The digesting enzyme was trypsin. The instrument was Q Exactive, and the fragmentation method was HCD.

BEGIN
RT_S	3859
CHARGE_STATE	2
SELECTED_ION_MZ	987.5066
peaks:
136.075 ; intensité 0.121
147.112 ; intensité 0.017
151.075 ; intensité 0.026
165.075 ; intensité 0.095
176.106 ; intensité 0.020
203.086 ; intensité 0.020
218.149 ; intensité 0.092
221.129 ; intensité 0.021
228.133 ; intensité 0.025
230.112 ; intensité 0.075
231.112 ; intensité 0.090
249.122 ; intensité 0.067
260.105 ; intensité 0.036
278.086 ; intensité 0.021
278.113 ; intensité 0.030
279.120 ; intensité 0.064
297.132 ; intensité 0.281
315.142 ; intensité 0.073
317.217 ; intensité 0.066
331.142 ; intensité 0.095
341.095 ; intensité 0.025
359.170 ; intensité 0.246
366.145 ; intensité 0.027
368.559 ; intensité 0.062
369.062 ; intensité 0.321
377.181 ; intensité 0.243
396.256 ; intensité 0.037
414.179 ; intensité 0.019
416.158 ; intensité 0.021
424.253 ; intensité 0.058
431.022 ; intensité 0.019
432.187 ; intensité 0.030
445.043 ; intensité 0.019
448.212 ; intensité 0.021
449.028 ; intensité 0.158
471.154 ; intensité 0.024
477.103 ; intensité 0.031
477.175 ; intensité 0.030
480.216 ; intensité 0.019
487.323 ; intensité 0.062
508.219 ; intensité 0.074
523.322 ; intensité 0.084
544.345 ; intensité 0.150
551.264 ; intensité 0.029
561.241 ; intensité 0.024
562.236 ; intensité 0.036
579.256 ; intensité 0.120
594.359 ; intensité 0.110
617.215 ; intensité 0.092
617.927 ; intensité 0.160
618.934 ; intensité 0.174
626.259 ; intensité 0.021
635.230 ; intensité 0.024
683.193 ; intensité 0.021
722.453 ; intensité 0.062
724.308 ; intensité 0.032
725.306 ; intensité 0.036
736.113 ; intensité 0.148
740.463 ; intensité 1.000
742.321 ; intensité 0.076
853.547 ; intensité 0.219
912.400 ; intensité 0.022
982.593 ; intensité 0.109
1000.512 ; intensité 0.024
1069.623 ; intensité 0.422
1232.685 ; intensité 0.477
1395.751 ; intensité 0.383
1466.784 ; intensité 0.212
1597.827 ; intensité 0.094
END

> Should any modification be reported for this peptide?
None to report.

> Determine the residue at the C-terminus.
Lysine (K)

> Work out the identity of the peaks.
147.112 y1 +K; 218.149 y2 +A; 317.217 y3 +V; 487.323 y5 +GL; 544.345 y6 +G; 740.463 y8 +PV; 853.547 y9 +I; 982.593 y10 +E; 1069.623 y11 +S; 1232.685 y12 +Y; 1395.751 y13 +Y; 1466.784 y14 +A; 1597.827 y15 +M; 249.122 b2 +FT; 377.181 b3 +Q; 508.219 b4 +M; 579.256 b5 +A; 742.321 b6 +Y; 231.112 b2-18; 359.170 b3-18; 561.241 b5-18; 562.236 b5-17; 724.308 b6-18; 221.129 a2; 551.264 a5; 203.086 internal MA; 228.133 internal GGL; 230.112 internal TQ; 260.105 internal QM; 331.142 internal QMA; 366.145 internal MAY; 424.253 internal PVGGL; 432.187 internal TQMA; 523.322 internal PVGGLV; 136.075 Y immonium

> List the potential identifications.
#1 FTQMAYYSEIPVGGLVAK	99%

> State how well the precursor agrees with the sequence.
theoretical_mz=987.5057; error=+0.9 ppm.